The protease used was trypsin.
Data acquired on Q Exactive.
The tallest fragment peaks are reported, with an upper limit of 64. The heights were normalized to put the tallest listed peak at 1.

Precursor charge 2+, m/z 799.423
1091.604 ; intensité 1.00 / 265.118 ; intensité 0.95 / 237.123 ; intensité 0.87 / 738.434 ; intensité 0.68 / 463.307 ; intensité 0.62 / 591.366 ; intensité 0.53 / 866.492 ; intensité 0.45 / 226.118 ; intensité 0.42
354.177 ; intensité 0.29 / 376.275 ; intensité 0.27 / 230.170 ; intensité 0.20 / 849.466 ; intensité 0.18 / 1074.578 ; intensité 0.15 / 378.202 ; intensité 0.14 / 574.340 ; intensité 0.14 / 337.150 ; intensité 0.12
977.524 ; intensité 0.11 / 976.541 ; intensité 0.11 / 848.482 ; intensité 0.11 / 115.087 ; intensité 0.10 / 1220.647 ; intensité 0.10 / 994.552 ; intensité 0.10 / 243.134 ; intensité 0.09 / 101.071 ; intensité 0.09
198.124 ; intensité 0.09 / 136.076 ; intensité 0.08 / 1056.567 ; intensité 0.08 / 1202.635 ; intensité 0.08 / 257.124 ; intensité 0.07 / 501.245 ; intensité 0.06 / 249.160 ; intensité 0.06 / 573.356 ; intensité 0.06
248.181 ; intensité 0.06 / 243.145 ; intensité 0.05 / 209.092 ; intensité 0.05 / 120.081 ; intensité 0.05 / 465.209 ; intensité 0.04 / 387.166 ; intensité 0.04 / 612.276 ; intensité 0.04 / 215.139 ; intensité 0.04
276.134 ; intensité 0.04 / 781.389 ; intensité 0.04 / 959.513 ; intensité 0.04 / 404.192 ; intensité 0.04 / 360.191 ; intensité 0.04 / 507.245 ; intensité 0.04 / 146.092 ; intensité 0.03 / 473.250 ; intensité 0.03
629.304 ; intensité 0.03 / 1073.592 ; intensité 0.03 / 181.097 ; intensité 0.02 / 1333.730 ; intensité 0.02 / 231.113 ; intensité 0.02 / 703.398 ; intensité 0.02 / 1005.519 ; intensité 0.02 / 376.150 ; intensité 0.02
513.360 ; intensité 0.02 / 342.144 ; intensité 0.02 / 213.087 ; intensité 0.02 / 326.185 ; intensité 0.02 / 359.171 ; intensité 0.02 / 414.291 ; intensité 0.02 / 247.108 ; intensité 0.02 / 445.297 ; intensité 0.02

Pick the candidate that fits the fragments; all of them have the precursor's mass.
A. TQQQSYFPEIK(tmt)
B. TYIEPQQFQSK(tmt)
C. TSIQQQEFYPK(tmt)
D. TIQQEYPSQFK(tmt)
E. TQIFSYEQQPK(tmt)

Result: B, TYIEPQQFQSK(tmt).

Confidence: very strong, 99%
Interpreted peaks: 376.275 (y1), 463.307 (y2), 591.366 (y3), 738.434 (y4), 866.492 (y5), 994.552 (y6), 1091.604 (y7), 1220.647 (y8), 1333.730 (y9), 265.118 (b2), 378.202 (b3), 507.245 (b4), 445.297 (y2-H2O), 573.356 (y3-H2O), 574.340 (y3-NH3), 848.482 (y5-H2O), 849.466 (y5-NH3), 976.541 (y6-H2O), 977.524 (y6-NH3), 1073.592 (y7-H2O), 1074.578 (y7-NH3), 1202.635 (y8-H2O), 247.108 (b2-H2O), 360.191 (b3-H2O), 237.123 (a2), 198.124 (int PQ-CO), 215.139 (int IE-CO), 226.118 (int PQ), 243.134 (int IE), 257.124 (int QQ), 276.134 (int QF), 354.177 (int PQQ), 404.192 (int QQF), 501.245 (int PQQF), 629.304 (int PQQFQ), 101.071 (imm Q), 120.081 (imm F), 136.076 (imm Y), 230.170 (whole tag)